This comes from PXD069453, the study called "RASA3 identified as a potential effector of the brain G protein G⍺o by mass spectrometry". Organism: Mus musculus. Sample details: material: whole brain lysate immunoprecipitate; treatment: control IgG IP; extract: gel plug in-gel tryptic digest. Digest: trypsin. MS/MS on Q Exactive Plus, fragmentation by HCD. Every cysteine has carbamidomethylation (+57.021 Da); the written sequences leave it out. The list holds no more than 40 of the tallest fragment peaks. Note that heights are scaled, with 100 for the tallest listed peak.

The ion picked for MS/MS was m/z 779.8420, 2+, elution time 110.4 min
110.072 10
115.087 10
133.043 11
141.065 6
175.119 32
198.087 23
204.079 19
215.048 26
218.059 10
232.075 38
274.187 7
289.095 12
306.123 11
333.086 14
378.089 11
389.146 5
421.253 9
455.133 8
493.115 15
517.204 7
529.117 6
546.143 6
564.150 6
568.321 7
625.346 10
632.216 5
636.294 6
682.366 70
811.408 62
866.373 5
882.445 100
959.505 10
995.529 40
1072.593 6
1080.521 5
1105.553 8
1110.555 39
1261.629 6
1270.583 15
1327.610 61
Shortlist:
1) ACGCDLAEGGFFVR, probability 99%
Elemental formula: C66H99N19O21S2
Calculated mass: 1557.6704 Da
Precursor mass error: -0.6 ppm
Intensity explained: 79%
Bonds covered: 12 of 13
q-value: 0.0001
From protein: Actin-binding LIM protein 2 (Ablim2, Q8BL65)
Annotation:
110.072 10 none
115.087 10 none
133.043 11 imm. C(cam)
141.065 6 none
175.119 32 y1+
198.087 23 none
204.079 19 a2+
215.048 26 none
218.059 10 internal CG
232.075 38 b2+
274.187 7 y2+
289.095 12 b3+
306.123 11 none
333.086 14 internal GCD
378.089 11 internal CGC
389.146 5 internal CDL
421.253 9 y3+
455.133 8 none
493.115 15 internal CGCD
517.204 7 none
529.117 6 none
546.143 6 b5-H2O+
564.150 6 b5+
568.321 7 y4+
625.346 10 y5+
632.216 5 none
636.294 6 none
682.366 70 y6+
811.408 62 y7+
866.373 5 none
882.445 100 y8+
959.505 10 none
995.529 40 y9+
1072.593 6 none
1080.521 5 none
1105.553 8 none
1110.555 39 y10+
1261.629 6 none
1270.583 15 y11+
1327.610 61 y12+